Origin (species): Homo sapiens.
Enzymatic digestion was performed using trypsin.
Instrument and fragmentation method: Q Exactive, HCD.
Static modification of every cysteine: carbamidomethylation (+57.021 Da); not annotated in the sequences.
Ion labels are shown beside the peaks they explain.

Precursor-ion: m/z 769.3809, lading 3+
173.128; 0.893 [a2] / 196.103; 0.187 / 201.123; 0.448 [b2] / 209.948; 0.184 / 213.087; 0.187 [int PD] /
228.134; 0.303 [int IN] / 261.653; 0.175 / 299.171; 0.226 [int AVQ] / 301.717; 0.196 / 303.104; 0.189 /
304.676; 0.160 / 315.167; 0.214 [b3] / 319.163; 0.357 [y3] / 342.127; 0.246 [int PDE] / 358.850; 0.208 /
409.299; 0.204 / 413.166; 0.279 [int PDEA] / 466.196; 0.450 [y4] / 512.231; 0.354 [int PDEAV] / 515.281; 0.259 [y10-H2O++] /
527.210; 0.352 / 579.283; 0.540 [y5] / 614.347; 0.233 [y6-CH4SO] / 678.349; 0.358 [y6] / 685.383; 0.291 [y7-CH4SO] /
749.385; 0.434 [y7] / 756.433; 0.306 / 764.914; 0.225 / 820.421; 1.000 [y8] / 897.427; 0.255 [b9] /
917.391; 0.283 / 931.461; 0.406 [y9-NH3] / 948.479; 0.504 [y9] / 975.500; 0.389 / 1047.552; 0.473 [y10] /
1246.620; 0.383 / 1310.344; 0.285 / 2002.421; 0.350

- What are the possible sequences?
  SINPDEAVAYGAAVQAAVLM[Oxidation]GDK
Probability: 0.99
Next best: none close

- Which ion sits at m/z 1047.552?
  The ion y10 gives the peak at m/z 1047.552; it corresponds to the last 10 residues (VQAAVLMGDK), charge 1+.

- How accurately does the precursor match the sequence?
  The mass error is -2.2 ppm, as the calculated m/z is 769.3826.